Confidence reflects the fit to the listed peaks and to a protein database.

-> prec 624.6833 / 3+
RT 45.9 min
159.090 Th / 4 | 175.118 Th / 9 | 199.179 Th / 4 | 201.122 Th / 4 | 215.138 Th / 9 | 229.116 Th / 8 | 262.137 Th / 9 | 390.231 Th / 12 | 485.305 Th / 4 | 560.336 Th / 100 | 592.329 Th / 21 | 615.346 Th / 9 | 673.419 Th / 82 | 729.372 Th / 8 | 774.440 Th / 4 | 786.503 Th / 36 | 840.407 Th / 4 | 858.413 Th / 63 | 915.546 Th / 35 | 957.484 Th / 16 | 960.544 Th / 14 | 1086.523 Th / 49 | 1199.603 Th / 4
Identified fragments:
y2 +DK 262.137
y3 +K 390.231
y5 +GI 560.336
y6 +I 673.419
y7 +I 786.503
y8 +E 915.546
b5 485.305
b7 +N[Deamidated]E 729.372
b8 +E 858.413
b9 +V 957.484
b10 +E 1086.523
b11 +I 1199.603
b8-H2O 840.407
internal-SL 201.122
internal-EV 229.116
Ranked matches:
* GSLKVN[Deamidated]EEVEIIGIKDK (strong)
Modified residues: deamidation on N6; Theoretical neutral mass: 1871.0252 Da; Matched intensity: 85%; Bond coverage: 9 of 16; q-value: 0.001; Precursor neutral mass: 1871.028 Da; Order not shown by the fragments: G1-V5, N6-E7, G13-I14, D16-K17

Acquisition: Experimental condition: organism: Homo sapiens; material: dental calculus (archaeological); extract: SP3 protein extraction, trypsin digest. The digest was prepared with trypsin. MS instrument: Q Exactive.